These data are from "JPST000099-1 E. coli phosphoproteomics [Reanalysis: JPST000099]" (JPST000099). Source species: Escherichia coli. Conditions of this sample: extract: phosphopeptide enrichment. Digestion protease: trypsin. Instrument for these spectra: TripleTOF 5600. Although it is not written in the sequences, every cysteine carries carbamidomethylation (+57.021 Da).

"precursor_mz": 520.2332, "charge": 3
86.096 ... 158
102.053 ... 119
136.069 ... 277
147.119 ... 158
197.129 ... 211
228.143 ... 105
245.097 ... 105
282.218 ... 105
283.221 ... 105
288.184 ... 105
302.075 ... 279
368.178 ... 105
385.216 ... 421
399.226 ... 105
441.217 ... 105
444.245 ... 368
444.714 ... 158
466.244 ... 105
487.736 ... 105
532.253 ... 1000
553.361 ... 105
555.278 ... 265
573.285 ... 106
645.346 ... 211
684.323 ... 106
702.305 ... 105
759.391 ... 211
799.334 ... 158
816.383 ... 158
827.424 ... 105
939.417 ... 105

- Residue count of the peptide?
  Residues: 12.

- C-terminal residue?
  K (lysine).

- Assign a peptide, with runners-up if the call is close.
  RLDM[+15.9949]LNEELS[+79.9663]DK
Chance of being right: 0.99

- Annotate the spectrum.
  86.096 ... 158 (immonium L/I)
102.053 ... 119 (n/a)
136.069 ... 277 (n/a)
147.119 ... 158 (n/a)
197.129 ... 211 (n/a)
228.143 ... 105 (n/a)
245.097 ... 105 (n/a)
282.218 ... 105 (n/a)
283.221 ... 105 (n/a)
288.184 ... 105 (n/a)
302.075 ... 279 (n/a)
368.178 ... 105 (n/a)
385.216 ... 421 (b3)
399.226 ... 105 (n/a)
441.217 ... 105 (n/a)
444.245 ... 368 (y4-98)
444.714 ... 158 (b7(2+))
466.244 ... 105 (n/a)
487.736 ... 105 (n/a)
532.253 ... 1000 (b4)
553.361 ... 105 (n/a)
555.278 ... 265 (n/a)
573.285 ... 106 (y5-98)
645.346 ... 211 (b5)
684.323 ... 106 (n/a)
702.305 ... 105 (n/a)
759.391 ... 211 (b6)
799.334 ... 158 (n/a)
816.383 ... 158 (y7-98)
827.424 ... 105 (n/a)
939.417 ... 105 (n/a)

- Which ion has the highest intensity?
  Peak m/z 532.253 -> b4: the first 4 residues (RLDM), charge 1+.